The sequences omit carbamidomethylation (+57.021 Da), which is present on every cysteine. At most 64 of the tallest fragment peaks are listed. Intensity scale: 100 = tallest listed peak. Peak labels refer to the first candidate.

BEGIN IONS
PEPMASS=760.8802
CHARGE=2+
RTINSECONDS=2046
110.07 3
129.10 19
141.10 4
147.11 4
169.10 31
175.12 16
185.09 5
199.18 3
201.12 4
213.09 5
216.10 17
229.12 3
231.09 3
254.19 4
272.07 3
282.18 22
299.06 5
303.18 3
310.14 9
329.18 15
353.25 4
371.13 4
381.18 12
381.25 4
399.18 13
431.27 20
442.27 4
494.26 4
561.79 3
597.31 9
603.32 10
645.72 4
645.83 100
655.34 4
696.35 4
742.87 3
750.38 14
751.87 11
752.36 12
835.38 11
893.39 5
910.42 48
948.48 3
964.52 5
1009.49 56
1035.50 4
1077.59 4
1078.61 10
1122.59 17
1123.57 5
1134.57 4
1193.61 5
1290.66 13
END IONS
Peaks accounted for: 141.10 [int. PA-CO] | 169.10 [int. PA] | 175.12 [y1] | 213.09 [b2-H2O] | 231.09 [b2] | 282.18 [int. PAI] | 303.18 [y2] | 310.14 [b3-H2O] | 381.18 [b4-H2O] | 381.25 [int. PAIV] | 399.18 [b4] | 431.27 [y3] | 494.26 [b5-H2O] | 561.79 [y9++] | 597.31 [y10++] | 603.32 [y5] | 645.83 [y11++] | 696.35 [y12++] | 750.38 [y6] | 751.87 [precursor-H2O++] | 752.36 [precursor-NH3++] | 893.39 [y7-NH3] | 910.42 [y7] | 1009.49 [y8] | 1122.59 [y9] | 1193.61 [y10] | 1290.66 [y11]
Possible peptides:
1) ETPAIVCFGDKQR | 0.99
Mods: only the fixed ones
Molecular formula: C65H105N19O21S
Calculated mass: 1519.7453 Da
Share of listed intensity explained: 75%
Neutral mass: 1519.746 Da

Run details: Conditions of this sample: organism: Frankia alni; strain: ACN14a. Enzyme: trypsin. Instrument for these spectra: Q Exactive HF.